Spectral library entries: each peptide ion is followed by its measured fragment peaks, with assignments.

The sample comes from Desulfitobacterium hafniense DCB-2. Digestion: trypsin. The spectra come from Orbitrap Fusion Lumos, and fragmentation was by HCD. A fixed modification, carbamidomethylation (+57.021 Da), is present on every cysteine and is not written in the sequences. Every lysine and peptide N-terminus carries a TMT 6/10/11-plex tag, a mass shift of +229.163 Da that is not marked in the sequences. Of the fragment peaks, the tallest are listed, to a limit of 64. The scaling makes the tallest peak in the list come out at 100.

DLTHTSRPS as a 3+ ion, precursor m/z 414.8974
110.072 (100) [immonium H], 111.056 (2), 112.088 (4) [immonium R-17], 115.088 (4), 156.078 (4), 161.094 (2) [internal TS-28], 166.099 (2), 167.094 (2)
185.094 (2) [y2-18], 189.089 (3) [internal TS], 193.110 (3), 195.090 (3), 201.125 (2), 203.105 (32) [y2], 209.105 (2), 211.121 (2) [internal TH-28]
221.106 (3) [internal TH-18], 227.116 (12), 230.173 (9) [intact tag], 239.116 (8) [internal TH], 244.143 (5) [internal SR], 273.215 (13), 290.157 (3), 301.165 (2)
312.690 (2), 317.196 (3), 325.698 (2), 327.181 (2), 328.165 (4), 333.673 (11) [y6-18(2+)], 334.704 (4), 342.181 (6) [y3-17]
344.198 (2), 345.201 (90) [b1], 348.701 (2) [b4(2+)], 355.176 (2), 359.207 (6) [y3], 376.222 (2), 379.882 (3), 408.893 (3) [precursor-18(3+)]
409.228 (3) [precursor-18(3+) isotope], 419.739 (2), 430.291 (30) [a2], 442.246 (3) [internal TSRP], 446.240 (24) [y4], 447.215 (2), 458.286 (54) [b2], 460.256 (8)
470.240 (2), 503.263 (7), 515.308 (18), 515.344 (5), 529.278 (9) [y5-18], 531.339 (17) [a3], 541.324 (22) [b3-18], 547.289 (61) [y5]
557.273 (10), 559.335 (40) [b3], 579.305 (2), 597.316 (2), 666.338 (8) [y6-18], 684.348 (12) [y6], 767.386 (2) [y7-18], 785.396 (3) [y7]
ID confidence: 0.99

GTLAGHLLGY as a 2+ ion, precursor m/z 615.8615
110.072 (57) [immonium H], 110.075 (1), 110.077 (1), 136.077 (1) [immonium Y], 167.094 (7) [internal GH-28], 171.114 (1) [internal LG], 178.251 (5), 178.257 (1)
182.082 (3) [y1], 193.099 (1), 195.089 (1) [internal GH], 199.182 (3) [internal LL-28], 223.157 (1) [internal HL-28], 227.177 (1) [internal LL], 230.172 (2) [intact tag], 239.105 (2) [y2]
251.152 (1) [internal HL], 286.686 (1), 287.194 (1) [b1], 360.247 (2) [a2], 361.732 (1), 369.730 (37), 383.727 (35) [b6(2+)], 388.242 (6) [b2]
426.272 (3), 431.265 (1) [b7-18(2+)], 440.270 (3) [b7(2+)], 473.332 (4) [a3], 501.327 (13) [b3], 544.370 (3) [a4], 572.365 (23) [b4], 585.360 (1)
589.392 (1), 601.392 (4) [a5], 628.384 (1), 629.387 (100) [b5], 722.455 (1), 738.451 (9) [a6], 766.446 (12) [b6]
ID confidence: 0.99

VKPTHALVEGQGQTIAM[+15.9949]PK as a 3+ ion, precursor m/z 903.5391
110.072 (5) [immonium H], 158.138 (3), 178.249 (14), 178.256 (19), 186.089 (5) [internal GQ], 187.146 (4), 230.172 (53) [intact tag], 284.015 (4)
301.247 (6) [a1], 318.214 (4), 329.242 (4) [b1], 343.756 (6) [b2(2+)], 376.280 (15) [y1], 442.807 (9) [b4(2+)], 467.276 (3), 471.318 (6)
473.334 (97) [y2], 489.322 (6), 492.297 (4), 497.339 (57), 502.332 (4) [b5-18(2+)], 510.839 (14), 511.338 (67) [b5(2+)], 524.842 (4)
532.859 (23), 546.356 (9), 546.856 (100) [b6(2+)], 556.371 (25) [y3-64], 576.414 (5), 589.402 (17), 602.900 (5), 603.398 (79) [b7(2+)]
620.369 (6) [y3], 627.409 (27) [y4-64], 638.936 (11), 649.409 (3), 652.933 (14) [b8(2+)], 658.510 (5) [a2], 685.500 (5), 686.502 (18) [b2]
691.408 (4) [y4], 717.456 (15) [b9(2+)], 722.467 (4), 740.497 (8) [y5-64], 745.968 (8) [b10(2+)], 754.482 (6), 809.109 (4), 809.997 (5) [b11(2+)]
835.541 (4), 838.506 (4) [b12(2+)], 841.542 (10) [y6-64], 847.020 (4), 884.608 (7) [b4], 944.055 (5) [b14-18(2+)], 993.671 (7) [a5], 1021.665 (15) [b5]
1026.628 (6) [y8-64], 1064.709 (9) [a6], 1092.703 (8) [b6], 1205.788 (7) [b7], 1211.707 (6) [y10-64], 1304.858 (5) [b8], 1439.820 (5) [y12-64], 1971.807 (3)
ID confidence: 0.95

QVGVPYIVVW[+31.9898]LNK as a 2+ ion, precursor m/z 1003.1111
136.077 (2) [immonium Y], 173.151 (8), 174.057 (2), 176.161 (4), 176.167 (2), 178.254 (18), 186.155 (4), 188.161 (4)
188.167 (2), 197.130 (2) [internal VP], 230.172 (87) [intact tag], 233.131 (12) [internal PY-28], 247.199 (6), 261.116 (2), 261.126 (27) [internal PY], 313.247 (3)
318.148 (3) [internal VW[+31.9898]], 330.237 (28) [a1], 358.232 (68) [b1], 374.211 (27) [internal PYI], 376.280 (20) [y1], 417.217 (5) [internal VVW[+31.9898]], 429.307 (12) [a2], 431.233 (2) [internal VW[+31.9898]L]
445.285 (4), 457.302 (32) [b2], 473.280 (15) [internal VPYI], 486.328 (3) [a3], 490.323 (16) [y2], 497.295 (3) [b3-17], 514.324 (100) [b3], 530.302 (3) [internal IVVW[+31.9898]]
568.370 (2), 572.349 (3) [internal PYIVV], 585.398 (45) [y3-18], 596.365 (2) [b4-17], 603.409 (10) [y3], 613.393 (54) [b4], 629.371 (3), 762.424 (2)
790.421 (2) [internal PYIVVW[+31.9898]], 791.423 (2), 804.453 (18) [y4-17], 821.479 (16) [y4], 845.515 (4) [a6], 873.511 (15) [b6], 920.548 (13) [y5], 958.601 (2) [a7]
986.595 (10) [b7], 1019.543 (2), 1019.618 (9) [y6], 1020.619 (11) [y6 isotope], 1085.664 (4) [b8], 1086.667 (5) [b8 isotope], 1132.701 (5) [y7], 1133.703 (5) [y7 isotope]
1185.737 (3), 1235.692 (2), 1296.763 (2), 1375.811 (3), 1392.818 (12) [y9], 1393.822 (29), 1549.914 (4), 1648.975 (2)
ID confidence: 0.90